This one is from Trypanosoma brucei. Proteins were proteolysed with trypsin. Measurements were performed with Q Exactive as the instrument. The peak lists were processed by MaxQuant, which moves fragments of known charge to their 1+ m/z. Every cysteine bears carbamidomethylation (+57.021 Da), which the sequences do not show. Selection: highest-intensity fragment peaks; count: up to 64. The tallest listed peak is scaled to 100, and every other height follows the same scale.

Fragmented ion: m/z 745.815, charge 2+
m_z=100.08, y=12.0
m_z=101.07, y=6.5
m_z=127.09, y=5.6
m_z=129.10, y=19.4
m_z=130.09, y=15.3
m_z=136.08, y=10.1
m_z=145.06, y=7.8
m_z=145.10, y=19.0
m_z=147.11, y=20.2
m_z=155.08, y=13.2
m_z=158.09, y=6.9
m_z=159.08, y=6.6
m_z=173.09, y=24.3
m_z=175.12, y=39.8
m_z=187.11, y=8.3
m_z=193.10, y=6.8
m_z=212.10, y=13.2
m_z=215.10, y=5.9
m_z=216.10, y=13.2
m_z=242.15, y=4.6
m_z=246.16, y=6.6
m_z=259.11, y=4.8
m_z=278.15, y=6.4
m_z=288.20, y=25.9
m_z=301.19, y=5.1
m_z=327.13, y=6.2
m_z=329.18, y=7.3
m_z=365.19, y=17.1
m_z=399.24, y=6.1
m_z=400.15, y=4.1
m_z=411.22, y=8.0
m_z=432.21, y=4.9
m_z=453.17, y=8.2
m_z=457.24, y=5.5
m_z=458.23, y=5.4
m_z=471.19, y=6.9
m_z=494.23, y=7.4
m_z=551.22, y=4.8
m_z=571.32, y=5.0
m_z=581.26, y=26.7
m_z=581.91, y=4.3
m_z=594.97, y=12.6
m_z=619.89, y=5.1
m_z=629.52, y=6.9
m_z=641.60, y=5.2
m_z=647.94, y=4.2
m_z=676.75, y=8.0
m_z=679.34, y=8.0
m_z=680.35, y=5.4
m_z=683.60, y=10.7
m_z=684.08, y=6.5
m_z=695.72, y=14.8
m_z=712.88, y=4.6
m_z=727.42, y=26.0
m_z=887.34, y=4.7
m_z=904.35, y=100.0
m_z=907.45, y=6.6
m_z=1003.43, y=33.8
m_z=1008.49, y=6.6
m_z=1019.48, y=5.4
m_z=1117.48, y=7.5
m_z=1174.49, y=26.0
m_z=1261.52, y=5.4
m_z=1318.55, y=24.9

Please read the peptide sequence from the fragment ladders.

Precursor at m/z 745.815 and 2+, hence neutral mass 1489.615 Da.

Starting from water plus a proton (19.018), the y series reads from the C-terminus:
y1 147.11: +128.09 = K
y2 278.15: +131.04 = M
y3 365.19: +87.04 = S
y4 494.23: +129.04 = E
y5 581.26: +87.03 = S
y7 904.35: +323.09 = perhaps C(+57.02) + Y (order unknown)
y8 1003.43: +99.08 = V
y9 1117.48: +114.05 = N
y10 1174.49: +57.01 = G
y11 1261.52: +87.03 = S
y12 1318.55: +57.03 = G
Beyond the last y ion, up to the whole peptide (MH+): 172.07 = perhaps A + T (order unknown)

Sequence with mass gaps: [172.07]GSGNV[323.09]SESMK.

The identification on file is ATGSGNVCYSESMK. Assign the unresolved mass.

AT accounts for the 172.07 gap (calc. 172.085).
C[Carbamidomethyl]Y accounts for the 323.09 gap (calc. 323.094).
Calculated mass 1489.618 Da; observed 1489.615 Da.

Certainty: very strong
Peak labels:
y1: 147.11
y2: 278.15
y3: 365.19
y4: 494.23
y5: 581.26
y7: 904.35
y8: 1003.43
y9: 1117.48
y10: 1174.49
y11: 1261.52
y12: 1318.55
b2: 173.09
y1-H2O: 129.10
y1-NH3: 130.09
y7-NH3: 887.34
b2-H2O: 155.08
b3-H2O: 212.10
b6-NH3: 471.19
a2: 145.10
internal-GS: 145.06
internal-TG: 159.08
internal-SGN: 259.11
Y immonium: 136.08